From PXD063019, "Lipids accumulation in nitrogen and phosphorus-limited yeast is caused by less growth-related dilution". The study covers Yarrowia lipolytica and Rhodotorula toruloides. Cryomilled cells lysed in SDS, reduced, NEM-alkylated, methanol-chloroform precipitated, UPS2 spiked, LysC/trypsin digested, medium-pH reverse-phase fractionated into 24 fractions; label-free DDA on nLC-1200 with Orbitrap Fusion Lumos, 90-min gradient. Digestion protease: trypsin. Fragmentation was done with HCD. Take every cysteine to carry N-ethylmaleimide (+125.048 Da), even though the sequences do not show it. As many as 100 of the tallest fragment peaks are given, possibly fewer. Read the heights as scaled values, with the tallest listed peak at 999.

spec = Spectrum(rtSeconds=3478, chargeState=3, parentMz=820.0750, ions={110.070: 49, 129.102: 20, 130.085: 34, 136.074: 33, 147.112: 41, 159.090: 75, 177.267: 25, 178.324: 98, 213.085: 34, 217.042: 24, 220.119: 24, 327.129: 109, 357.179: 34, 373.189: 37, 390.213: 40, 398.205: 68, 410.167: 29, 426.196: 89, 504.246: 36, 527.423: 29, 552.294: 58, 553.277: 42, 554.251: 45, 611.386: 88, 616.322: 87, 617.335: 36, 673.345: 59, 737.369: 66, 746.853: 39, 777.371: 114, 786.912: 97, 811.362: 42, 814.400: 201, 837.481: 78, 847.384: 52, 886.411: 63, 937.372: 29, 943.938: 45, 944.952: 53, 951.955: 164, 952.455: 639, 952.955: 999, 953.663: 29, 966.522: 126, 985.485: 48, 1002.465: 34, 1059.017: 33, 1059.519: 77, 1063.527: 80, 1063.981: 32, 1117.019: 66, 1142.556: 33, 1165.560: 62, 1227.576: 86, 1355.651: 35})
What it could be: {"REIVLPEEHQNQVGFEYGWK": "99%"}
Molecular formula: C112H164N30O33 | Monoisotopic mass: 2457.2077 Da | Precursor mass error: -1.8 ppm | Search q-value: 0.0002 | Precursor neutral mass: 2457.203 Da | Residues the ladder does not order: R1-L5, P6-E7, G14-E16
Explained peaks: 147.112 y_1 +K, 390.213 y_3 +GW, 553.277 y_4 +Y, 886.411 y_7 +GFE, 985.485 y_8 +V, 1227.576 y_10 +NQ, 1355.651 y_11 +Q, 746.853 y_12(2+) +H, 811.362 y_13(2+) +E, 611.386 b_5, 837.481 b_7 +PE, 966.522 b_8 +E, 552.294 b_9(2+) +H, 616.322 b_10(2+) +Q, 673.345 b_11(2+) +N, 737.369 b_12(2+) +Q, 786.912 b_13(2+) +V, 1063.527 b_18(2+), 129.102 y_1-18, 130.085 y_1-17, 373.189 y_3-17, 1142.556 y_19-18(2+), 944.952 b_16-17(2+), 814.400 precursor-17(3+), 110.070 immonium H, 136.074 immonium Y, 159.090 immonium W